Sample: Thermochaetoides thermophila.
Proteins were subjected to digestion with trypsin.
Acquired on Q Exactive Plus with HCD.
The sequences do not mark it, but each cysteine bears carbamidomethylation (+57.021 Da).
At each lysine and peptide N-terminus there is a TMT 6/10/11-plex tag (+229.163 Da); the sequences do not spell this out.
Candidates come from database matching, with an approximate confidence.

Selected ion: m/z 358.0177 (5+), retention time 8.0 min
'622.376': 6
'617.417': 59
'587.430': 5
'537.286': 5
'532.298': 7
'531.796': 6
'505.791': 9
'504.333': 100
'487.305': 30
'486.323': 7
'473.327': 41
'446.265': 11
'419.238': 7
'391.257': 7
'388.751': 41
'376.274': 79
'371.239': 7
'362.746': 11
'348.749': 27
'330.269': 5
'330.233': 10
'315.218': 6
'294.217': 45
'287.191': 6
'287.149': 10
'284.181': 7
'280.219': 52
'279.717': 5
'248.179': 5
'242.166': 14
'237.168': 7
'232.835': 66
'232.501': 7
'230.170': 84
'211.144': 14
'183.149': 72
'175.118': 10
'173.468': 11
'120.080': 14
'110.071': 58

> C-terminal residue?
K = lysine.

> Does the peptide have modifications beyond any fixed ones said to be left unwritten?
Nope.

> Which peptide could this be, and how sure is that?
1. KHGNDFRPK: very high

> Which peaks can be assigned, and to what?
y1 376.27 | y2 473.33 | y2(2+) 237.17 | y3(2+) 315.22 | y4(2+) 388.75 | y5(2+) 446.27 | y7(2+) 531.80 | b1 587.43 | b1(2+) 294.22 | b2(2+) 362.75 | b2(3+) 242.17 | b3(2+) 391.26 | b5(2+) 505.79 | imm. H 110.07 | imm. F 120.08 | cleaved tag 230.17 | y7(2+) 13C 532.30

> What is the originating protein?
Galactokinase (CTHT_0031320, G0S4K4, Chaetomium thermophilum), residues 142 to 150.

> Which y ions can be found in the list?
y1, y2, y3, y4, y5 and y7.